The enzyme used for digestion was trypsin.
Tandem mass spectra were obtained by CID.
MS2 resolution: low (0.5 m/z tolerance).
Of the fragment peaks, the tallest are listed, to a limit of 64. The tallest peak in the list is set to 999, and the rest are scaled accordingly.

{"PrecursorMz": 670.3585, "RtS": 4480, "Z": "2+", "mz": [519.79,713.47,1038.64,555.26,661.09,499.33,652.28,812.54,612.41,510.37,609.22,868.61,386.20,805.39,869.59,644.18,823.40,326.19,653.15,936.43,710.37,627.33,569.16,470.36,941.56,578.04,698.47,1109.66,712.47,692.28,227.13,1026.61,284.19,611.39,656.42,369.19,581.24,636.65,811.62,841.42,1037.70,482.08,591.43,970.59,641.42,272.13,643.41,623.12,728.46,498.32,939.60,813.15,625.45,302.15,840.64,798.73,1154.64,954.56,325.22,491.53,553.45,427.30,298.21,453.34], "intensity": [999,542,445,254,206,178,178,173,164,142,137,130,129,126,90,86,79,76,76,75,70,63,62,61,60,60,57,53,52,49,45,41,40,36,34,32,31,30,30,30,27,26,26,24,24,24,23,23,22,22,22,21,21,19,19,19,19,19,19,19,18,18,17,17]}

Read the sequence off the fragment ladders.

Given a precursor m/z of 670.3585 and a charge of 2+, the neutral mass equals 1338.702 Da.

For the y series, read from the C-terminus and start from water plus a proton (19.018):
y2 272.13: +253.11 = a gap that could be P + R
y3 386.20: +114.07 = N
y4 499.33: +113.13 = L/I
y5 612.41: +113.08 = L/I
y6 713.47: +101.06 = T
y7 812.54: +99.07 = V
y8 941.56: +129.02 = E
y9 1038.64: +97.08 = P
y10 1109.66: +71.02 = A
From the last y ion to the whole peptide (MH+): 230.05 = a gap that could be D + D, or E + T, or M + V

Stepping through the b ions from the N-terminus, beginning from a proton (1.007):
b 302.15: +301.14 = a gap that could be D + W
b 627.33: +325.18 = a gap that this step does not resolve
b 728.46: +101.13 = T
b 841.42: +112.96 = L/I
b 954.56: +113.14 = L/I
From the last b ion to the whole peptide (MH+ - H2O): 367.14 = a gap that this step does not resolve

Result: [230.05]APEVTLLN[253.11], incomplete where a mass is shown. L stands for leucine or isoleucine, which have the same mass.

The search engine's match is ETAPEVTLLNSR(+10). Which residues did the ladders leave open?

ET accounts for the 230.05 gap (calc. 230.090).
SR(+10) accounts for the 253.11 gap (calc. 253.141).
Calculated mass 1338.702 Da; observed 1338.702 Da.

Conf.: 99%
Explained peaks: y2 at 272.13 | b3-H2O at 284.19 | b3 at 302.15 | y3-NH3 at 369.19 | y3 at 386.20 | y4 at 499.33 | b5-H2O at 510.37 | y9^2 at 519.79 | y10^2 at 555.26 | b6-H2O at 609.22 | y5 at 612.41 | b6 at 627.33 | precursor-H2O^2 at 661.09 | b7-H2O at 710.37 | y6 at 713.47 | b7 at 728.46 | y7 at 812.54 | b8-H2O at 823.40 | b8 at 841.42 | y8 at 941.56 | b9 at 954.56 | y9 at 1038.64 | y10 at 1109.66